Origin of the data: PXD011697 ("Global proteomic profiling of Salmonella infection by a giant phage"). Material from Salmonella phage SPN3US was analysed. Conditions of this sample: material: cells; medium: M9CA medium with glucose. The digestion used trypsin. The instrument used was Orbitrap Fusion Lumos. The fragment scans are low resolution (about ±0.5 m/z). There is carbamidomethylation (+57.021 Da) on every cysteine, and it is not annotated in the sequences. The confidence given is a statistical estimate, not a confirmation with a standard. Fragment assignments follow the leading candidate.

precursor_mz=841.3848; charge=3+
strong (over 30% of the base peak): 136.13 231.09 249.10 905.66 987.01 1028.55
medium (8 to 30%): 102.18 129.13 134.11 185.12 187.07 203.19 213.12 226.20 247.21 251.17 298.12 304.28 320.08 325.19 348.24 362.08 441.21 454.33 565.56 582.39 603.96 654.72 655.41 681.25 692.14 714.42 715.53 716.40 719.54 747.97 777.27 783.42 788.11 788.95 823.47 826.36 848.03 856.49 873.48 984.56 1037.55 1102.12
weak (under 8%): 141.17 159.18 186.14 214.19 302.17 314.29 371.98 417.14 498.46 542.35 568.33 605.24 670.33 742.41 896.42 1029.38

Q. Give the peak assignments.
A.
- y1, 134.11
- y2, 249.10
- y3, 320.08
- y9, 1028.55
- b2, 304.28
- b3, 441.21
- b4, 542.35
- b5, 655.41
- b6, 742.41
- b6^2+, 371.98
- b8, 856.49
- b9, 984.56
- b11^2+, 605.24
- b13^2+, 719.54
- b14^2+, 747.97
- b15^2+, 783.42
- b16^2+, 848.03
- b17^2+, 905.66
- b18^2+, 987.01
- b19^2+, 1037.55
- b20^2+, 1102.12
- y2-H2O, 231.09
- y3-H2O, 302.17
- b17-H2O^2+, 896.42
- a1, 129.13
- a6, 714.42
- Imm-Y, 136.13
- y9 isotope, 1029.38

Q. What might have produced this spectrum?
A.
1. RFHTLSGGKPQVEGAEDYTEADD (99%)